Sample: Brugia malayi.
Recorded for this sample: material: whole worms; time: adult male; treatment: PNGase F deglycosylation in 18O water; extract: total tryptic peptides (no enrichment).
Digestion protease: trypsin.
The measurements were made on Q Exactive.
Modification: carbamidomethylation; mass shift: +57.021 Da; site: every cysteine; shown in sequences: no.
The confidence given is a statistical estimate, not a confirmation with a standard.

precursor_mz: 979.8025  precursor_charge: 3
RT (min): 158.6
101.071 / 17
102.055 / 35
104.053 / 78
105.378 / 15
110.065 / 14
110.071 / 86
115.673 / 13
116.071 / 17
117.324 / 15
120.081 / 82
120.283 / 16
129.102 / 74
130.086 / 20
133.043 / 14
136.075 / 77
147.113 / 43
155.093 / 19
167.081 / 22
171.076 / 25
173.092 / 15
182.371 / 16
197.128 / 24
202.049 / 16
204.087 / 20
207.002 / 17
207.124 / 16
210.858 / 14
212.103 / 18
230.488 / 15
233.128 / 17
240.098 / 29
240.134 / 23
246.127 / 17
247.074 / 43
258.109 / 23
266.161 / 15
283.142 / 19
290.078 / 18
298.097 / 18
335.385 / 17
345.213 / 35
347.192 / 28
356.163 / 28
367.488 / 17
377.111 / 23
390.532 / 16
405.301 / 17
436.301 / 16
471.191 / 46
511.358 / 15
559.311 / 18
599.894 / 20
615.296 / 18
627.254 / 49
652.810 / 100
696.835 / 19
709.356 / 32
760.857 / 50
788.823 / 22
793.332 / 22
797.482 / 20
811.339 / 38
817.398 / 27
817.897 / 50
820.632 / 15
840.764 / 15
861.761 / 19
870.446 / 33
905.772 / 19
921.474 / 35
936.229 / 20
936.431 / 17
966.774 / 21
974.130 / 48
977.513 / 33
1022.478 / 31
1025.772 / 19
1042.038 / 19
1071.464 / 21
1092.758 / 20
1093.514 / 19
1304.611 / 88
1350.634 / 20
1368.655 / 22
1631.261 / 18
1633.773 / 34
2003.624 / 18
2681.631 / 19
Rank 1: (pyro)-QLMDLENDAHKLEIPNASCELSVAEK (90%)
Chemical formula: C124H201N33O45S2
Mass error: -1.3 ppm
Bond coverage: 8 of 25
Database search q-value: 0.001
Order not fixed by the main ion series: Q1-M3, L5-E13, P15-N16, S18-V23, A24-E25
Ions assigned: 147.113 (y1); 347.192 (y3); 1022.478 (y9); 1093.514 (y10); 1304.611 (y12); 652.810 (y12++); 709.356 (y13++); 356.163 (b3); 471.191 (b4); 760.857 (b13++); 1633.773 (b14); 817.398 (b14++); 129.102 (y1-H2O); 130.086 (y1-NH3); 197.128 (a2); 974.130 (precursor-NH3+++); 283.142 (internal-PNA); 377.111 (internal-SCE); 101.071 (immonium Q); 102.055 (immonium E); 104.053 (immonium M); 110.071 (immonium H); 133.043 (immonium C(cam)); 817.897 (b14++ isotope)